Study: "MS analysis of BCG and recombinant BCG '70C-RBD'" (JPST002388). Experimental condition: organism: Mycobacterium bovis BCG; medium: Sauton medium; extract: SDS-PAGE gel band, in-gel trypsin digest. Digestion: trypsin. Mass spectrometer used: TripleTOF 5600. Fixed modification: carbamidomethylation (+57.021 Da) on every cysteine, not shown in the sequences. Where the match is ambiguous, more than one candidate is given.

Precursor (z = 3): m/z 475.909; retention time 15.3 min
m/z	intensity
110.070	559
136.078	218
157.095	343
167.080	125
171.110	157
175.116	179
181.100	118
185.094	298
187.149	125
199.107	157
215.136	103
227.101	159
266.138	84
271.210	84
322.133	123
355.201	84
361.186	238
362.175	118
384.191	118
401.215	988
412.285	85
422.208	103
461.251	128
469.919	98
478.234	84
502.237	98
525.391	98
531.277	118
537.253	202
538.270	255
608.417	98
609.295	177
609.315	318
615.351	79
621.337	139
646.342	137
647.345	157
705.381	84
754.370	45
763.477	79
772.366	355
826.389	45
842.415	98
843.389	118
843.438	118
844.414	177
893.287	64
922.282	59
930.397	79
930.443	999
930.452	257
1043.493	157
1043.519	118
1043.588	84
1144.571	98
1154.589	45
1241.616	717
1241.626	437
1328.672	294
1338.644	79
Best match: PSPTLSAYAHPER [secure, 99%]
Modifications: none
Elemental formula: C63H96N18O20
Calculated mass: 1424.7048 Da
Share of listed intensity explained: 55%
Cleavages seen: 11 of 12
Precursor neutral mass: 1424.705 Da
Residues the ladder does not order: P11-E12
Peak identities: 175.116 = y1, 401.215 = y3, 538.270 = y4, 609.315 = y5, 772.366 = y6, 422.208 = y7++, 930.443 = y8, 1043.519 = y9, 1144.571 = y10, 1241.626 = y11, 1328.672 = y12, 185.094 = b2, 384.191 = y3-NH3, 754.370 = y6-H2O, 826.389 = y7-NH3, 167.080 = b2-H2O, 157.095 = a2, 199.107 = PT internal, 227.101 = PE internal, 110.070 = Imm-H, 136.078 = Imm-Y